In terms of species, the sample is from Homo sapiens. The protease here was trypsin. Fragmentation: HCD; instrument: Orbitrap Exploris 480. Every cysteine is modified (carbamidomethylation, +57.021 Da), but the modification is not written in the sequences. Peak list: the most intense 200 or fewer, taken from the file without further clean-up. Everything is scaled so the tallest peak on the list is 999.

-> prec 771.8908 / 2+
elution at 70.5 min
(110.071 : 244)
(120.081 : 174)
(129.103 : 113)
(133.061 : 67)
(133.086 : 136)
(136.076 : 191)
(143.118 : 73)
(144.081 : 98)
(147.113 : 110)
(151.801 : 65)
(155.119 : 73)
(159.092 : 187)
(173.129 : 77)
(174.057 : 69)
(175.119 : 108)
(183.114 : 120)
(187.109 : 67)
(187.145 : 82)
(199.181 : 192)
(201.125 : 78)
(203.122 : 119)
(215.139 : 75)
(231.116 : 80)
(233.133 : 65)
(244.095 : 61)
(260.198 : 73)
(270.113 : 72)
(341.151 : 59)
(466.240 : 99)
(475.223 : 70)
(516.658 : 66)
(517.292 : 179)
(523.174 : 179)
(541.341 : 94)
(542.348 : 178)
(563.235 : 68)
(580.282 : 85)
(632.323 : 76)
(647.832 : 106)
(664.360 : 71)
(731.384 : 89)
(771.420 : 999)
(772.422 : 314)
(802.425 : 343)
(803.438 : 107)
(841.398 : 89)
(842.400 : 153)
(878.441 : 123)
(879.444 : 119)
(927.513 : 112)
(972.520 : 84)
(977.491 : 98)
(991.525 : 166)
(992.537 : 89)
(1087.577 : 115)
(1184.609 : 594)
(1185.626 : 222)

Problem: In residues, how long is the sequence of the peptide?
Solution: 14 residues in total.

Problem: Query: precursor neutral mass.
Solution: Result 1541.767 Da; calc: (m/z − 1.00728) × 2.

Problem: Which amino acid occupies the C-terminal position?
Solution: R = arginine.

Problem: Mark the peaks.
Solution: 175.12 -> y1 +R, 517.29 -> y4 +WVG, 632.32 -> y5 +D, 731.38 -> y6 +V, 802.43 -> y7 +A, 972.52 -> y9 +GI, 1184.61 -> y11 +PD, 231.12 -> b2 +VM, 647.83 -> y12-H2O(2+), 203.12 -> a2, 159.09 -> Imm-W

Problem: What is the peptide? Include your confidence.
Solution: VMQPDGIAVDWVGR, probability 99%

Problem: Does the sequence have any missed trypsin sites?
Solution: No.